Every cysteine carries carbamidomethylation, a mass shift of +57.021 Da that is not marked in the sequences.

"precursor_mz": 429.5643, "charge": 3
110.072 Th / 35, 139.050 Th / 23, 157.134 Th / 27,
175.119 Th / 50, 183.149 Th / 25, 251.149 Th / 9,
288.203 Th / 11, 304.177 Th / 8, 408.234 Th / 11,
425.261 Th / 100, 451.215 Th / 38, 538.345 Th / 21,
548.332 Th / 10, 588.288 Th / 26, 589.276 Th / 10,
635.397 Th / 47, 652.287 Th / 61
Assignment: RFM(+15.99)SNPIHIR
Posterior probability: 99%
Could also be: none
Chemical formula: C56H91N19O14S
Cleavages seen: 7 of 9
Observed mass: 1285.671 Da
Stretches of unproven order: R1-F2, S4-N5
Explained peaks: 175.119 = y1, 288.203 = y2, 425.261 = y3, 538.345 = y4, 635.397 = y5, 304.177 = b2, 451.215 = b3, 652.287 = b5, 408.234 = y3-NH3, 588.288 = b5-CH4SO, 251.149 = IH internal, 110.072 = imm H

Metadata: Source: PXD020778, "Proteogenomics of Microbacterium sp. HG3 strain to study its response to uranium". Species of origin: Microbacterium sp. Conditions of this sample: strain: HG3. The peptides result from digestion with trypsin. Data acquired on Q Exactive HF.